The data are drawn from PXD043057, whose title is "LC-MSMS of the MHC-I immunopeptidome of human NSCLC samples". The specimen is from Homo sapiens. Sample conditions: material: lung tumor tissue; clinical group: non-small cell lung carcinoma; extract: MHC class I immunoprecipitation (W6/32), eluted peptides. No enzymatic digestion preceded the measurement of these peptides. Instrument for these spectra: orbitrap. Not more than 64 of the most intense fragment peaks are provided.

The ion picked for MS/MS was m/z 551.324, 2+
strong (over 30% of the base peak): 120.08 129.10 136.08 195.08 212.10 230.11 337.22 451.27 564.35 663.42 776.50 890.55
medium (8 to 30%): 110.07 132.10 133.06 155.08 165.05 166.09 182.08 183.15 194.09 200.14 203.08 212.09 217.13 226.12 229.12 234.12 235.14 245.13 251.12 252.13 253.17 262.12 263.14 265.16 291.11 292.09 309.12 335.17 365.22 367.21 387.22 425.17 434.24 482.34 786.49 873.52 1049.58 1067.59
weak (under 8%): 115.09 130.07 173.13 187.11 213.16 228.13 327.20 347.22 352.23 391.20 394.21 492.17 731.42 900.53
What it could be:
  NPNLVIRIY (near certain, 99%)
Modifications: none
Intensity explained: 46%
Cleavages seen: 6 of 8
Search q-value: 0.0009
Protein match: Phosphatidate phosphatase LPIN2 (LPIN2, Q92539)
Species: Homo sapiens
Measured neutral mass: 1100.633 Da
Residues whose order the peaks leave open: N1-P2, R7-I8
Peak annotations:
mz,ion
136.08,imm Y
182.08,y(1)
194.09,b(2)-H2O
195.08,b(2)-NH3
200.14,internal NL-CO
212.10,b(2)
213.16,internal LV
228.13,internal NL
309.12,b(3)-NH3
327.20,internal NLV
434.24,y(3)-NH3
451.27,y(3)
482.34,internal LVIR
564.35,y(4)
663.42,y(5)
776.50,y(6)
873.52,y(7)-NH3
890.55,y(7)